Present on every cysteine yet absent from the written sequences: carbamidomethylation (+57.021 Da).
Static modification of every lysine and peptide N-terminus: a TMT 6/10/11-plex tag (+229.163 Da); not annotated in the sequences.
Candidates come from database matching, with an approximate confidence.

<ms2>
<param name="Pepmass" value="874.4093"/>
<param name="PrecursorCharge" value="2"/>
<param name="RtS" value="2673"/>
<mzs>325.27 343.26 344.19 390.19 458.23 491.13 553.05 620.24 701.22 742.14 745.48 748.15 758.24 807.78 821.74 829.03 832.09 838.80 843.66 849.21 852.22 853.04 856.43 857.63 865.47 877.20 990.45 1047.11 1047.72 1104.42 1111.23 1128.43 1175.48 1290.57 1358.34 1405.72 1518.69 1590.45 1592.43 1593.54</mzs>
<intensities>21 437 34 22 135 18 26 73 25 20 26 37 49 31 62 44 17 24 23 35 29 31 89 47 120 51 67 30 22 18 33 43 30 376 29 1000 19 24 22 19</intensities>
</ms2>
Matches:
  CTEQELGGADDPAR (0.99)
Chemical formula: C67[13C]4H115N20[15N]O28S; Mass error: -0.3 ppm; Protein match: Capping protein-inhibiting regulator of actin dynamics (Cracd, Q5PR69); Organism: Mus musculus; Order not shown by the fragments: P12-R14
Peak annotations:
- y3 +PAR, 343.26
- y4 +D, 458.23
- y7 +GAD, 701.22
- y8 +G, 758.24
- y11 +QEL, 1128.43
- b1 +C, 390.19
- b2 +T, 491.13
- b3 +E, 620.24
- b4 +Q, 748.15
- b5 +E, 877.20
- b6 +L, 990.45
- b8 +GG, 1104.42
- b9 +A, 1175.48
- b10 +D, 1290.57
- b11 +D, 1405.72
- y3-H2O, 325.27
- a5, 849.21
- precursor-H2O^2, 865.47

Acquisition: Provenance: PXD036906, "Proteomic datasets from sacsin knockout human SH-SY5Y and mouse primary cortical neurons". Sample from Mus musculus. Protease: trypsin. Fragmented by CID. Fragments were measured at unit resolution, so match them within 0.5 m/z.